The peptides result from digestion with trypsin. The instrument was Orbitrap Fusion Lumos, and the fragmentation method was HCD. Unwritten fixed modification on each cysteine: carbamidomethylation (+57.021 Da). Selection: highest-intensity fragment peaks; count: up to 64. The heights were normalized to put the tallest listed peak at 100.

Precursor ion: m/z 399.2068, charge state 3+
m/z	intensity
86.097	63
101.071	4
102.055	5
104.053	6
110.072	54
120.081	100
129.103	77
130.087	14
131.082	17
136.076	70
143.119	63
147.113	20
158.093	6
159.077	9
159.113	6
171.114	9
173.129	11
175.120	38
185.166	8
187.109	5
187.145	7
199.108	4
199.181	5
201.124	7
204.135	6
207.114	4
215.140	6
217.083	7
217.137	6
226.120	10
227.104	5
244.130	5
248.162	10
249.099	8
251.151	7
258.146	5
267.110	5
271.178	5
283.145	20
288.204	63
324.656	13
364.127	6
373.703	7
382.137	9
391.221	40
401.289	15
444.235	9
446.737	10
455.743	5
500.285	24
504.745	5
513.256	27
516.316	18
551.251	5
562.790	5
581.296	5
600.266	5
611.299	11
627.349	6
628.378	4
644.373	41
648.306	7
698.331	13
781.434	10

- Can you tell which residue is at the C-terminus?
  Arginine, i.e. R.

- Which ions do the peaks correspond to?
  [(175.120, "y1 +R"), (288.204, "y2 +L"), (401.289, "y3 +L"), (516.316, "y4 +D"), (644.373, "y5 +Q"), (781.434, "y6 +H"), (391.221, "y6++"), (455.743, "y7++ +E"), (513.256, "y8++ +D"), (562.790, "y9++ +V"), (171.114, "b2 +AV"), (158.093, "y1-NH3"), (271.178, "y2-NH3"), (627.349, "y5-NH3"), (446.737, "y7-H2O++"), (504.745, "y8-NH3++"), (143.119, "a2"), (258.146, "a3"), (249.099, "internal EH-H2O"), (267.110, "internal EH"), (364.127, "internal DEH-H2O"), (382.137, "internal DEH"), (86.097, "Imm-L/I"), (101.071, "Imm-Q"), (102.055, "Imm-E"), (110.072, "Imm-H")]

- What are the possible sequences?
  AVDEHQDLLR
Reliability: 0.99

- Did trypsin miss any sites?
  Missed cleavages: none.

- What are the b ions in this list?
  b2.

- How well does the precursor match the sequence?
  Error in ppm: -0.6 (calculated m/z 399.2070).